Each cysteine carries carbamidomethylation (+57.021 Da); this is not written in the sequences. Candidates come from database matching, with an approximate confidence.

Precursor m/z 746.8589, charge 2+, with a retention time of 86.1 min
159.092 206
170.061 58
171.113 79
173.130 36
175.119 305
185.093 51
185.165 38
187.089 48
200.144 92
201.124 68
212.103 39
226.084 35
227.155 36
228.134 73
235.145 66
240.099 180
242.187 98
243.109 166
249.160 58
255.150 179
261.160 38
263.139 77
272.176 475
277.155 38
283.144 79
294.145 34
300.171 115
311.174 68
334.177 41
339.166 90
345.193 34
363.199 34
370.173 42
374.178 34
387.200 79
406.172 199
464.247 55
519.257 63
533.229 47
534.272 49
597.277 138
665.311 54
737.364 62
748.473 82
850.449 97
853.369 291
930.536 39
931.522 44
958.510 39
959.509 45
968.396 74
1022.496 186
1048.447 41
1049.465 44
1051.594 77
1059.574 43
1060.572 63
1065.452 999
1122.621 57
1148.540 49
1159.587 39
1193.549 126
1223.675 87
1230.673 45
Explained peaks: Imm-W = 159.092, y(1) = 175.119, int LK = 242.187, a(2) = 272.176, b(2) = 300.171, y(3)-NH3 = 370.173, y(3) = 387.200, y(9)^2 = 533.229, y(4) = 534.272, y(10)^2 = 597.277, y(5) = 665.311, y(7) = 853.369, y(8) = 968.396, y(9) = 1065.452, y(10) = 1193.549
Candidates, best first:
#1 WLKPDGMMFPDR	almost certain
Calculated monoisotopic mass: 1491.7003 Da; Error: +2.0 ppm; Share of listed intensity explained: 48%; Backbone bonds with an ion: 8 of 11; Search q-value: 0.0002; Measured neutral mass: 1491.703 Da; Residues the ladder does not order: W1-L2, G6-M7, P10-D11

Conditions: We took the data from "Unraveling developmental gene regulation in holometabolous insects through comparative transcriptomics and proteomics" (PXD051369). This one is from Bombyx mori. Conditions of this sample: material: whole animal; time: egg, freshly laid (white); stage: egg. Protease for the digest: trypsin. Note that the data were acquired on Orbitrap Exploris 480 with HCD fragmentation.